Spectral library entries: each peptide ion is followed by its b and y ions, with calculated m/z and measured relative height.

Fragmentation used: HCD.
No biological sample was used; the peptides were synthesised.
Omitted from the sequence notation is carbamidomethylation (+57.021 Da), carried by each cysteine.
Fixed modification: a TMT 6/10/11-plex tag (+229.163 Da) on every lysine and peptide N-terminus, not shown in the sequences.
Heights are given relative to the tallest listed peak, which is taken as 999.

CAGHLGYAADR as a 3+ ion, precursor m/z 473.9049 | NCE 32
175.119 290 y1
298.145 10 y5++
328.163 939 b4++
361.183 70 y3
384.705 120 b5++
390.201 50 b1
413.216 260 b6++
432.220 200 y4
451.728 20 y8++
461.238 80 b2
494.747 50 b7++
518.259 579 b3
530.266 40 b8++
595.283 200 y5
623.298 50 b10++
652.305 999 y6
655.318 370 b4
765.389 330 y7

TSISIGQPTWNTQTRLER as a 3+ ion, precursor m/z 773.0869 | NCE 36
175.119 949 y1
304.162 60 y2
331.218 250 b1
337.701 30 y5++
401.730 30 y6++
417.246 160 y3
418.250 310 b2
452.254 60 y7++
509.275 60 y8++
531.334 380 b3
573.347 10 y4
602.315 120 y9++
618.366 909 b4
652.839 10 y10++
674.394 30 y5
701.365 440 y11++
731.450 440 b5
765.395 40 y12++
788.472 599 b6
793.905 230 y13++
802.453 30 y6
850.447 130 y14++
893.963 310 y15++
903.501 60 y7
916.530 999 b7
950.505 150 y16++
951.008 220 b15++
994.021 410 y17++
1007.550 60 b16++
1017.544 100 y8
1072.071 579 b17++
1114.631 140 b9
1203.623 60 y9
1304.671 40 y10
1401.723 90 y11
1414.753 20 b11
1586.803 20 y13
1987.036 20 y17

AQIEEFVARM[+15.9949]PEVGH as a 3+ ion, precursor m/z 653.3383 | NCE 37
156.077 999 y1
213.098 539 y2
301.207 90 b1
312.167 120 y3
429.266 220 b2
538.262 50 y5
542.350 170 b3
637.359 150 b9++
671.393 160 b4
710.876 30 b10++
800.435 290 b5
823.924 120 b12++
873.458 50 b13++
901.969 70 b14++
912.436 30 y8
947.504 150 b6
1046.572 50 b7
1117.609 40 b8

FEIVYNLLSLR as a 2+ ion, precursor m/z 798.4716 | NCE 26
175.119 699 y1
288.203 80 y2
375.235 210 y3
377.239 709 b1
506.281 999 b2
601.403 70 y5
619.365 579 b3
715.446 200 y6
718.434 779 b4
878.509 519 y7
881.497 320 b5
977.578 729 y8
995.540 440 b6
1090.662 789 y9
1108.624 390 b7
1219.704 669 y10
1221.708 500 b8
1308.740 190 b9

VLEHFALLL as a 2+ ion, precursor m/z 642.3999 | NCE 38
245.186 30 y2
329.239 20 b1
354.716 999 b4++
428.250 719 b5++
442.323 30 b2
463.768 929 b6++
520.311 90 b7++
571.365 210 b3
708.424 170 b4
855.493 20 b5
926.530 20 b6

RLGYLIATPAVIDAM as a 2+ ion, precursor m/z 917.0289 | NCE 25
150.058 30 y1
221.095 40 y2
336.122 20 y3
386.271 20 b1
449.206 30 y4
548.275 10 y5
559.350 70 b8++
643.395 190 b10++
692.929 500 b11++
716.365 130 y7
719.440 10 b4
749.471 320 b12++
806.985 999 b13++
817.412 30 y8
832.524 20 b5
842.503 470 b14++
945.608 40 b6
1016.645 40 b7
1117.693 90 b8
1285.783 20 b10
1384.851 30 b11
1497.935 10 b12

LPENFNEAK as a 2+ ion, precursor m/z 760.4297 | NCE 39
343.254 999 b1
376.276 330 y1
440.307 30 b2
447.313 390 y2
569.350 90 b3
576.355 160 y3
589.306 50 y8++
683.393 80 b4
690.398 190 y4
830.461 40 b5
837.467 110 y5
944.504 30 b6
951.510 120 y6
1073.547 60 b7
1080.552 50 y7
1144.584 30 b8
1177.605 569 y8

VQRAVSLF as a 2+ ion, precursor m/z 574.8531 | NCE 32
166.086 330 y1
279.170 200 y2
329.239 180 b1
342.721 140 b4++
392.256 310 b5++
435.772 739 b6++
457.297 130 b2
492.314 999 b7++
684.435 50 b4
692.409 90 y6
783.504 140 b5
820.468 390 y7
870.536 300 b6
983.620 130 b7

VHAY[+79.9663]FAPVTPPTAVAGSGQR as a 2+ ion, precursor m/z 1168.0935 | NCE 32
175.119 90 y1
329.239 380 b1
466.298 470 b2
504.252 120 y5
537.335 290 b3
575.290 160 y6
674.358 80 y7
745.395 90 y8
780.364 200 b4
927.433 240 b5
998.470 699 b6
1003.978 130 y19++
1040.548 999 y11
1141.596 290 y12
1194.591 160 b8
1295.639 80 b9
1337.717 829 y14
1408.754 250 y15
1555.823 200 y16
1798.852 100 y17

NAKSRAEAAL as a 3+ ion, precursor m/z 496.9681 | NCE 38
132.102 999 y1
203.139 575 y2
274.176 61 y3
344.213 272 b1
386.758 454 b3++
415.250 91 b2
430.274 333 b4++
508.324 91 b5++
537.827 121 y8++
573.346 333 y9++
608.364 394 b7++
630.357 757 y6
643.883 454 b8++
679.401 303 b9++
717.389 61 y7